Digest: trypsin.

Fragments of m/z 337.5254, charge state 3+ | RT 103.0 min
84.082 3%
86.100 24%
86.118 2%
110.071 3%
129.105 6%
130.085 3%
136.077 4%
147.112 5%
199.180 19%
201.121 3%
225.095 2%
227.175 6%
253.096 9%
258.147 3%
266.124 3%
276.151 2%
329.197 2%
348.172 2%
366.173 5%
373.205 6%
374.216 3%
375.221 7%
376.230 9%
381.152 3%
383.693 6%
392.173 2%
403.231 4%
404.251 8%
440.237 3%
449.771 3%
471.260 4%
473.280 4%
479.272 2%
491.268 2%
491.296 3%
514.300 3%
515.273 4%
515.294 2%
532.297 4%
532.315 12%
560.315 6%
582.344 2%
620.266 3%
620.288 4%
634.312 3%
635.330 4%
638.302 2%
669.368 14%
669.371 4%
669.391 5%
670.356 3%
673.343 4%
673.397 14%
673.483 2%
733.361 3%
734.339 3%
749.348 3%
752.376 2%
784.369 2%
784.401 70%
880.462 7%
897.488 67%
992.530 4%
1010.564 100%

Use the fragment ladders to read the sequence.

Precursor (3+) at m/z 337.5254: neutral mass 1009.554 Da.

y series, read from the C-terminus, beginning at water plus a proton (19.018):
y1 147.112: +128.094 = K
y? 404.251: +257.139 = perhaps E + K, or R + T (order unknown)
y? 532.315: +128.064 = Q
y? 669.368: +137.053 = H
y? 784.401: +115.033 = D
y? 897.488: +113.087 = L/I
From the final y ion to the whole peptide (MH+): 113.07 = L/I

The steps fix LLDHQ[257.139]K, where a mass stands for residues that they leave open. Read L as L or I.

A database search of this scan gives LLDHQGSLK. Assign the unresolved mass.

257.139: GSL, 257.138 by calculation
Calculated mass 1009.556 Da; observed 1009.554 Da.

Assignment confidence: 0.99
Labelled peaks: 84.082 (imm. K-17), 110.071 (imm. H), 130.085 (y1-17), 147.112 (y1), 199.180 (a2), 227.175 (b2), 253.096 (internal DH), 258.147 (y5-17^2+), 266.124 (internal HQ), 381.152 (internal DHQ), 383.693 (y7-18^2+), 404.251 (y4), 440.237 (y8-18^2+), 514.300 (y5-18), 515.273 (y5-17), 532.315 (y5), 669.368 (y6), 733.361 (b7-18), 734.339 (b7-17), 784.401 (y7), 880.462 (y8-17), 897.488 (y8), 1010.564 (parent)